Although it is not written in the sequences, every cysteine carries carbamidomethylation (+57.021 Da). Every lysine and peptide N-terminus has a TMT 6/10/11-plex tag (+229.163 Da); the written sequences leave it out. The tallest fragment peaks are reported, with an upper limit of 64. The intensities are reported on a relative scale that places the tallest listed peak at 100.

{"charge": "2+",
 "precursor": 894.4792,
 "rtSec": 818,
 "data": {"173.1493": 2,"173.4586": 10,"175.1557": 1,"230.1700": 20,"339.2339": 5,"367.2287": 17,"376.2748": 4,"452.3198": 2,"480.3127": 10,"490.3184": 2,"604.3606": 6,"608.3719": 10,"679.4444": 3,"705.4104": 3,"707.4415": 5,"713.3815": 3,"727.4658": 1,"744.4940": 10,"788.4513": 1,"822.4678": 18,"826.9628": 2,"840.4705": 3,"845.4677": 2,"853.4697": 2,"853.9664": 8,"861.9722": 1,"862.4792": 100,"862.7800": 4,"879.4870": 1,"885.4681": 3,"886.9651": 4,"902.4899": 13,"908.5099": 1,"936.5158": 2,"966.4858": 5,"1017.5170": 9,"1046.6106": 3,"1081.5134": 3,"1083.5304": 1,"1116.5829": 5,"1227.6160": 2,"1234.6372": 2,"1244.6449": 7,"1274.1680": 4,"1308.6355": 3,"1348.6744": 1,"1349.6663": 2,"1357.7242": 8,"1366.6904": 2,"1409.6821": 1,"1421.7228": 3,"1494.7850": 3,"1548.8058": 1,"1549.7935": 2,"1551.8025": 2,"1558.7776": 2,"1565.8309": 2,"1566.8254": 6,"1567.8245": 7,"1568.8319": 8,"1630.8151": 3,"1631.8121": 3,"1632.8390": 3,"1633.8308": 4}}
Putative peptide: HLQVDGGM[Oxidation]TNNK (prob. 99%)
Precursor mass error: +2.1 ppm | Backbone bonds with an ion: 11 of 11 | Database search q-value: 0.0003 | Source protein: Glycerol kinase 2 (GK2, Q14410) | Position in protein: 421-432 | Organism: Homo sapiens | Precursor neutral mass: 1786.944 Da
Assigned peaks:
cleaved tag	230.1700
a1	339.2339
b1	367.2287
y1	376.2748
a2	452.3198
b2	480.3127
y2	490.3184
y3	604.3606
b3	608.3719
a4	679.4444
y4	705.4104
b4	707.4415
b5	822.4678
y6-64	845.4677
p-64^2+	862.4792
b6	879.4870
p-18^2+	885.4681
y7-64	902.4899
a7	908.5099
b7	936.5158
y7	966.4858
y8-64	1017.5170
y8	1081.5134
y9-64	1116.5829
b10-64	1234.6372
y10-64	1244.6449
y10	1308.6355
b11-64	1348.6744
b11-64 iso1	1349.6663
y11-64	1357.7242
y11	1421.7228

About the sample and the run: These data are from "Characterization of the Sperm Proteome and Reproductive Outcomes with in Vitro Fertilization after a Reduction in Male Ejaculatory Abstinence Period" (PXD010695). Sample from Homo sapiens. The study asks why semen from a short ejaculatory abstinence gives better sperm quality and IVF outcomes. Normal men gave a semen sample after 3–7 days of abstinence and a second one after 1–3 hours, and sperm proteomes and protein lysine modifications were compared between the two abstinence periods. Experimental condition: material: sperm from semen; clinical group: normal. The peptides come from proteins digested with trypsin. Spectra were recorded on Orbitrap Fusion using HCD fragmentation.